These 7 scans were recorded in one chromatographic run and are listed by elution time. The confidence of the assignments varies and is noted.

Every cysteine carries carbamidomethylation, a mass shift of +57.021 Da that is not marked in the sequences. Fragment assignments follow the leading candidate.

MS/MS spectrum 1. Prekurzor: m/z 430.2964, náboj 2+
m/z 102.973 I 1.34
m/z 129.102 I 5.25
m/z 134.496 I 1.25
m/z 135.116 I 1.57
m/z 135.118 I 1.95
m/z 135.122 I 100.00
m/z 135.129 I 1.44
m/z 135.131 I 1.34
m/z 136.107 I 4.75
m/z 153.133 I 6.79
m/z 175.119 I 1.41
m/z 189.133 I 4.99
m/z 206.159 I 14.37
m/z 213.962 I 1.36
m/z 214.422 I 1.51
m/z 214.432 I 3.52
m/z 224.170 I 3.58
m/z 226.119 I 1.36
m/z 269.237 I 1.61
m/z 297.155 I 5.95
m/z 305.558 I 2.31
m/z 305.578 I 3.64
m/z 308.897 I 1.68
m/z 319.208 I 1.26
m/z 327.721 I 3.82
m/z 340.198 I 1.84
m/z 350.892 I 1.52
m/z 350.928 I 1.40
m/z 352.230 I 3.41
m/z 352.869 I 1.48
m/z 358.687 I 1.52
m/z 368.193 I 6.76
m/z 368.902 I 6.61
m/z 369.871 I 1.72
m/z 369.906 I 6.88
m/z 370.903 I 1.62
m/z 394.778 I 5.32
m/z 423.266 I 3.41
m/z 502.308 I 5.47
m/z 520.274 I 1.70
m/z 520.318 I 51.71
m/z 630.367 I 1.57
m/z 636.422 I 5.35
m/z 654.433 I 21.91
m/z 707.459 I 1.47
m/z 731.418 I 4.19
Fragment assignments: 153.13 -> y(1); 224.17 -> y(2); 352.23 -> y(4); 423.27 -> y(5); 520.32 -> y(6); 654.43 -> y(7); 327.72 -> y(7)++; 394.78 -> y(8)++; 206.16 -> b(2); 636.42 -> b(7); 707.46 -> b(8); 135.12 -> y(1)-H2O; 136.11 -> y(1)-NH3; 319.21 -> y(7)-NH3++; 189.13 -> b(2)-NH3; 226.12 -> internal-PAG; 269.24 -> internal-K[+6.0201]K[+6.0201]; 297.16 -> internal-PAGA; 368.19 -> internal-PAGAA
Candidate peptides:
#1 AK[+6.0201]K[+6.0201]PAGAAK[+6.0201] (confidence 99%)

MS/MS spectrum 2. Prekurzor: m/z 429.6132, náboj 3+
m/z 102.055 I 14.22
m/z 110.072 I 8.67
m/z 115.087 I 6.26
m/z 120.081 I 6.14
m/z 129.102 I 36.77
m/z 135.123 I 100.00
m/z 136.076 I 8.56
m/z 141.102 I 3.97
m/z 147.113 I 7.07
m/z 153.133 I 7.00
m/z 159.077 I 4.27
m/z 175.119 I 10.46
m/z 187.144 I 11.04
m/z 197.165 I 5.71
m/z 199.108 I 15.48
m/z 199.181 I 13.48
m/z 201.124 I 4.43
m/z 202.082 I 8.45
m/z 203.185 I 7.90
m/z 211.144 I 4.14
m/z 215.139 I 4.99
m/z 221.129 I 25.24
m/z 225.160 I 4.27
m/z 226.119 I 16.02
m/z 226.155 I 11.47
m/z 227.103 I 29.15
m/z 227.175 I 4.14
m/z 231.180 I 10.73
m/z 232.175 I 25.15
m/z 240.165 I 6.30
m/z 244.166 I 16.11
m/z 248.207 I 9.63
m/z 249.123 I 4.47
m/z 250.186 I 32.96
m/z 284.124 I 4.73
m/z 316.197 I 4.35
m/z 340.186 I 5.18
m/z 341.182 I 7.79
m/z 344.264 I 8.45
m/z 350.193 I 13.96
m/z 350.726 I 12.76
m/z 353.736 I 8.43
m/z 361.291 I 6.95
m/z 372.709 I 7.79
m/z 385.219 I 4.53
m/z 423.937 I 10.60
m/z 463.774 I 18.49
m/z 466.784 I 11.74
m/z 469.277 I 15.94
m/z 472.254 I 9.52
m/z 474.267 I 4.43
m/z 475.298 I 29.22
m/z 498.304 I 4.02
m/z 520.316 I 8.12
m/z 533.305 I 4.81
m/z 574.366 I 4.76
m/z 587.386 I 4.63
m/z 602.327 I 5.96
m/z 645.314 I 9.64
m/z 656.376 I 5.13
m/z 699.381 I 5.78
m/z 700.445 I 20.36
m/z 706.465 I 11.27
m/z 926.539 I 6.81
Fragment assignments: no assignments
Candidate peptides: none found

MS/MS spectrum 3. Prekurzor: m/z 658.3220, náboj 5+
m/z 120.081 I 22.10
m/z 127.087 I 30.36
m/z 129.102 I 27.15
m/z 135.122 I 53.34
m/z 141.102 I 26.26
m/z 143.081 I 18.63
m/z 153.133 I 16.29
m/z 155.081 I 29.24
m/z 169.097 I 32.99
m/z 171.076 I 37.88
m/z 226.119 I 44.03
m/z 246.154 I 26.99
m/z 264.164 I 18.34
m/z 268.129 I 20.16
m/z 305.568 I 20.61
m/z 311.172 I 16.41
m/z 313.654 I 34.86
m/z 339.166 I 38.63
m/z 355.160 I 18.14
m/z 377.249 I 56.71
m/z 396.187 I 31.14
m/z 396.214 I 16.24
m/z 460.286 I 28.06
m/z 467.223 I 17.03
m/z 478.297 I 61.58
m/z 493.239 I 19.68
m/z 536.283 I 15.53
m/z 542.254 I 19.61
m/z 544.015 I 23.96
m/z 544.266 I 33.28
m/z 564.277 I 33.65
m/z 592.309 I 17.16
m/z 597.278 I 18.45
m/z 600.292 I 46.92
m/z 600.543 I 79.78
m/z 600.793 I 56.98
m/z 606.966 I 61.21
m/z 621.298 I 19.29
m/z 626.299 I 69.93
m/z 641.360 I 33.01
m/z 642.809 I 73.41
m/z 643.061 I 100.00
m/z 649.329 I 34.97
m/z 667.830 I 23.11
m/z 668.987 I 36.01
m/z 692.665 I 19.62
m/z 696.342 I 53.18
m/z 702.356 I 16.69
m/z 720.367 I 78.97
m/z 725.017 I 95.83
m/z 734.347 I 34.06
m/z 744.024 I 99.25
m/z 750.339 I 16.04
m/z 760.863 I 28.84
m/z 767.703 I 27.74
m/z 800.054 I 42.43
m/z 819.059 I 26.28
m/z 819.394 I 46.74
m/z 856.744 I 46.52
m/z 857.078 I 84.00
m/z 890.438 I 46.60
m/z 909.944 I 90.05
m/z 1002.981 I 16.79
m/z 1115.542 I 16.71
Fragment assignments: 626.30 -> y(6); 313.65 -> y(6)++; 667.83 -> y(13)++; 696.34 -> y(14)++; 760.86 -> y(15)++; 909.94 -> y(18)++; 606.97 -> y(18)+++; 1002.98 -> y(20)++; 668.99 -> y(20)+++; 692.67 -> y(21)+++; 725.02 -> y(22)+++; 744.02 -> y(23)+++; 767.70 -> y(24)+++; 800.05 -> y(25)+++; 819.06 -> y(26)+++; 856.74 -> y(27)+++; 592.31 -> b(7); 649.33 -> b(8); 720.37 -> b(9); 890.44 -> b(11); 1115.54 -> b(14); 702.36 -> b(9)-H2O; 129.10 -> a(2); 127.09 -> internal-GP-CO; 141.10 -> internal-PA-CO; 143.08 -> internal-P[+15.9949]G-CO; 155.08 -> internal-GP; 169.10 -> internal-PA; 171.08 -> internal-P[+15.9949]G; 226.12 -> internal-GPA; 268.13 -> internal-GPP[+15.9949]; 339.17 -> internal-P[+15.9949]GPA; 355.16 -> internal-PAGE; 396.19 -> internal-P[+15.9949]GPAG; 467.22 -> internal-P[+15.9949]GPAGA; 493.24 -> internal-PP[+15.9949]GPAG; 819.39 -> y(26)+++ M+1; 857.08 -> y(27)+++ M+1
Candidate peptides:
#1 VGPP[+15.9949]GPAGAP[+15.9949]GPAGPAGEP[+15.9949]GKEGP[+15.9949]PGLRGDP[+15.9949]GSHGR (confidence 20%)
#2 VGP[+15.9949]PGPAGAP[+15.9949]GPAGPAGEP[+15.9949]GKEGPP[+15.9949]GLRGDP[+15.9949]GSHGR (confidence 20%)
The site of the modification is ambiguous.

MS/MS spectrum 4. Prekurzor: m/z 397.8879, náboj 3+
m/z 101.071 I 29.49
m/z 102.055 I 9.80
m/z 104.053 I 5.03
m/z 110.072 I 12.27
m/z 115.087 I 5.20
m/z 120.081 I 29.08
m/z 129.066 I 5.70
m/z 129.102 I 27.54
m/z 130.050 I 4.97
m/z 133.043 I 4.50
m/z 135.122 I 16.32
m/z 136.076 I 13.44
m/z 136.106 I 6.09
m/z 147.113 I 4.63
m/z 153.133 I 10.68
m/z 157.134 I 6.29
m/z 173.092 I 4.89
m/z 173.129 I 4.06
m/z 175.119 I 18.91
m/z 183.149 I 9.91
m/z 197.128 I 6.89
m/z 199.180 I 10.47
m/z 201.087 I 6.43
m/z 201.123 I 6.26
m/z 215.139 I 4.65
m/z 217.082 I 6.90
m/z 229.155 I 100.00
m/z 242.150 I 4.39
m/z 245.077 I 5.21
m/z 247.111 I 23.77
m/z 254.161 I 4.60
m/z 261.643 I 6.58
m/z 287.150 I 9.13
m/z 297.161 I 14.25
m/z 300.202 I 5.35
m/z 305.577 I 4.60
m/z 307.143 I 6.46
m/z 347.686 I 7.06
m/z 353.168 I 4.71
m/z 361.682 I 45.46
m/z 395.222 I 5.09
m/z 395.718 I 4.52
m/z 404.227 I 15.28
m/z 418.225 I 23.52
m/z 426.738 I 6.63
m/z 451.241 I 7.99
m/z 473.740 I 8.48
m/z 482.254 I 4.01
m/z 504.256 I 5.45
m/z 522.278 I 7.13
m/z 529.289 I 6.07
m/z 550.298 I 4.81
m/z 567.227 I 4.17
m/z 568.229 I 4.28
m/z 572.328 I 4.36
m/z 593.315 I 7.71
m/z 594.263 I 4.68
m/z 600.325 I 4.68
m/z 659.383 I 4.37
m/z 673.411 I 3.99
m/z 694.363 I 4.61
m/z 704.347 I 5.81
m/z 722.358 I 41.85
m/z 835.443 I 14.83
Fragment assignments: 229.16 -> y(2); 451.24 -> b(4); 522.28 -> b(5); 261.64 -> b(5)++; 593.32 -> b(6); 297.16 -> b(6)++; 722.36 -> b(7); 361.68 -> b(7)++; 835.44 -> b(8); 418.23 -> b(8)++; 482.25 -> b(9)++; 704.35 -> b(7)-H2O; 353.17 -> b(7)-NH3++; 473.74 -> b(9)-NH3++; 694.36 -> a(7); 173.09 -> internal-AE-CO; 201.09 -> internal-AE; 242.15 -> internal-IQ; 101.07 -> imm(Q); 102.06 -> imm(E); 110.07 -> imm(H)
Candidate peptides:
#1 KGQHAAEIQPL (confidence 99%)

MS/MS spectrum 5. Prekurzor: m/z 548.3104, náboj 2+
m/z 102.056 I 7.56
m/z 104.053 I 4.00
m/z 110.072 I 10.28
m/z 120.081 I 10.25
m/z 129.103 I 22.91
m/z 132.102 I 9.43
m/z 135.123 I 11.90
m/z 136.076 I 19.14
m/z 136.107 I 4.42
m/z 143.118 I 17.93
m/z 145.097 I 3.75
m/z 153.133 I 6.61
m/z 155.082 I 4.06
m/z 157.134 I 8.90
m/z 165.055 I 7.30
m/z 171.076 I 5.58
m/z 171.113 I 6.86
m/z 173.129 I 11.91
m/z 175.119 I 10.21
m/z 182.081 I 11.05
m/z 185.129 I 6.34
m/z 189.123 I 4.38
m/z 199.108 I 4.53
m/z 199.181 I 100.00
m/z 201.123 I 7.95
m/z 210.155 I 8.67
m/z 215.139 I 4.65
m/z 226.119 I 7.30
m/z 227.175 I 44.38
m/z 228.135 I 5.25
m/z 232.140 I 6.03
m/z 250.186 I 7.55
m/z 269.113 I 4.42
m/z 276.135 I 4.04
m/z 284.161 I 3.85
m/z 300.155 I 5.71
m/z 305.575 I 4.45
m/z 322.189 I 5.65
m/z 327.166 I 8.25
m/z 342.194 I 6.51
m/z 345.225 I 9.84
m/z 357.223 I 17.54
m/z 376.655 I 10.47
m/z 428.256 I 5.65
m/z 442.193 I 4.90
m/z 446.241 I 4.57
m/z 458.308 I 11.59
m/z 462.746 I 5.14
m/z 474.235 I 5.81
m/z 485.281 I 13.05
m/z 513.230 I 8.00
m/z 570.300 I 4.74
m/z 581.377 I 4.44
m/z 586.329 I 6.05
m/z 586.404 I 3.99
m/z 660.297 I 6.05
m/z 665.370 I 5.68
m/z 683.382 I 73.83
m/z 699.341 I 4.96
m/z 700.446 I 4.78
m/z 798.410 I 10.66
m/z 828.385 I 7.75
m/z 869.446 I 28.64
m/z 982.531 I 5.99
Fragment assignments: 153.13 -> y(1); 210.16 -> y(2); 357.22 -> y(3); 428.26 -> y(4); 485.28 -> y(5); 586.33 -> y(6); 683.38 -> y(7); 342.19 -> y(7)++; 798.41 -> y(8); 869.45 -> y(9); 982.53 -> y(10); 227.18 -> b(2); 135.12 -> y(1)-H2O; 136.11 -> y(1)-NH3; 665.37 -> y(7)-H2O; 199.18 -> a(2); 157.13 -> internal-LA-CO; 171.11 -> internal-PT-CO; 185.13 -> internal-LA; 199.11 -> internal-PT; 276.14 -> internal-GAF; 300.16 -> internal-LAD; 327.17 -> internal-PTGA; 474.24 -> internal-PTGAF; 120.08 -> imm(F)
Candidate peptides:
#1 LLADPTGAFGK[+6.0201] (confidence 99%)

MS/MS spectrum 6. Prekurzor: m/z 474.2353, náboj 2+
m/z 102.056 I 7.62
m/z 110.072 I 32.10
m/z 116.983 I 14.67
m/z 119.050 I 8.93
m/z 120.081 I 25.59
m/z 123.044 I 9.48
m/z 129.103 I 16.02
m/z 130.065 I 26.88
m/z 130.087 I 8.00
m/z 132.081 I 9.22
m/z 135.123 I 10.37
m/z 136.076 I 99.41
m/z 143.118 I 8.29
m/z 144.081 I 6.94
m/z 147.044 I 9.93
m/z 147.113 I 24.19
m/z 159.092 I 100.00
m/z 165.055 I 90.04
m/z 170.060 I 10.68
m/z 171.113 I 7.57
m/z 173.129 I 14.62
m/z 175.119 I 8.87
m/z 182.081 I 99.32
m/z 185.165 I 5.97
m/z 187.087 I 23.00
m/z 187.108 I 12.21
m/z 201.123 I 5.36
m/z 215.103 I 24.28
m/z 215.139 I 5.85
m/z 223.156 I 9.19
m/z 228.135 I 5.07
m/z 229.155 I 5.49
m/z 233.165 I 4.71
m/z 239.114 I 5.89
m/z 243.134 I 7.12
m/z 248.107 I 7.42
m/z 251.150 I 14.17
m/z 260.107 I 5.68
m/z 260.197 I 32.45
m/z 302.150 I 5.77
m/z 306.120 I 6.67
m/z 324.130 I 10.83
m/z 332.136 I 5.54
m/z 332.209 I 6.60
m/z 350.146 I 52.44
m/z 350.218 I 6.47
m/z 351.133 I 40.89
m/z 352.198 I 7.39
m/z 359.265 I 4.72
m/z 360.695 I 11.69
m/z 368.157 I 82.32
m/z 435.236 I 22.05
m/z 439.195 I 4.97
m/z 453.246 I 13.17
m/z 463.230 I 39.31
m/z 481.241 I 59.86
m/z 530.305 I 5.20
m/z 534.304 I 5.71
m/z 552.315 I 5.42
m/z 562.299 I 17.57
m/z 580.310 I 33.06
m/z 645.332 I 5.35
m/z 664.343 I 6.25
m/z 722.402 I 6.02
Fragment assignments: 182.08 -> y(1); 368.16 -> b(3); 481.24 -> b(4); 580.31 -> b(5); 350.15 -> b(3)-H2O; 463.23 -> b(4)-H2O; 562.30 -> b(5)-H2O; 102.06 -> a(1); 453.25 -> a(4); 552.32 -> a(5); 223.16 -> internal-HI-CO; 239.11 -> internal-TH; 251.15 -> internal-HI; 350.22 -> internal-HIV; 352.20 -> internal-THI; 110.07 -> imm(H); 136.08 -> imm(Y); 159.09 -> imm(W)
Candidate peptides:
#1 ETHIVWY (confidence 85%)

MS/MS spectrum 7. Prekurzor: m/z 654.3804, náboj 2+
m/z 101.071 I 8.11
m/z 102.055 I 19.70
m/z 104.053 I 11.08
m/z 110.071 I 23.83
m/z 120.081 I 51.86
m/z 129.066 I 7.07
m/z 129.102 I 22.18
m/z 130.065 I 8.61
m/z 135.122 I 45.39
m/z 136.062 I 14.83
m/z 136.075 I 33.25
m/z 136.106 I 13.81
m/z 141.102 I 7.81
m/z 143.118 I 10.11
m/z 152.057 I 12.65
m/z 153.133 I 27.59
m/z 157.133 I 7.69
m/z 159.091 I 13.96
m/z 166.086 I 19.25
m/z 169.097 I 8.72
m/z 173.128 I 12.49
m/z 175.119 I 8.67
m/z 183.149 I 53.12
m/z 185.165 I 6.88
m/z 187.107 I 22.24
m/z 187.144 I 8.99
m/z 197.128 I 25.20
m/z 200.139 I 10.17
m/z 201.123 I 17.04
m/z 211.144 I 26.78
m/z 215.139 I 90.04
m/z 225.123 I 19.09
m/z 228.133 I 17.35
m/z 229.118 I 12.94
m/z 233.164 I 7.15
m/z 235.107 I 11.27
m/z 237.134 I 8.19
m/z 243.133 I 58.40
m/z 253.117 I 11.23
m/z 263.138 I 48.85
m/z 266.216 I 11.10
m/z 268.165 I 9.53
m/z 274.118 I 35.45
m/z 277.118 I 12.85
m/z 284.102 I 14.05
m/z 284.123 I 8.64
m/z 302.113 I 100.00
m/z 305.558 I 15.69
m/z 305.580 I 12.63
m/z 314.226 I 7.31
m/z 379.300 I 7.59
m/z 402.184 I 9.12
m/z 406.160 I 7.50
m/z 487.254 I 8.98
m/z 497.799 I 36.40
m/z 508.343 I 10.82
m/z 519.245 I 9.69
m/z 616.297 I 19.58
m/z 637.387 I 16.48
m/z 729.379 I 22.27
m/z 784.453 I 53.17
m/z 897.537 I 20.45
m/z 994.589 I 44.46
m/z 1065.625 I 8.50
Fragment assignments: 153.13 -> y(1); 266.22 -> y(2); 379.30 -> y(3); 508.34 -> y(4); 637.39 -> y(5); 784.45 -> y(6); 897.54 -> y(7); 994.59 -> y(8); 497.80 -> y(8)++; 1065.63 -> y(9); 243.13 -> b(2); 135.12 -> y(1)-H2O; 136.11 -> y(1)-NH3; 225.12 -> b(2)-H2O; 102.06 -> a(1); 215.14 -> a(2); 406.16 -> internal-FEE; 487.25 -> internal-PLFE; 519.25 -> internal-LFEE; 616.30 -> internal-PLFEE; 729.38 -> internal-PLFEEL; 120.08 -> imm(F)
Candidate peptides:
#1 ELAPLFEELIK[+6.0201] (confidence 99%)

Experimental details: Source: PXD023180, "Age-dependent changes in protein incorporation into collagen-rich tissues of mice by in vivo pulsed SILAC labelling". Taxon: Mus musculus. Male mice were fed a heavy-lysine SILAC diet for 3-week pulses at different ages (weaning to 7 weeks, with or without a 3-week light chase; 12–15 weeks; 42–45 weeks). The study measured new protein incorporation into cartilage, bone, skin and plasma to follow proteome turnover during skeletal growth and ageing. Sample details: treatment: pulsed SILAC heavy lysine diet. Protease for the digest: trypsin. Fragmentation was done with HCD.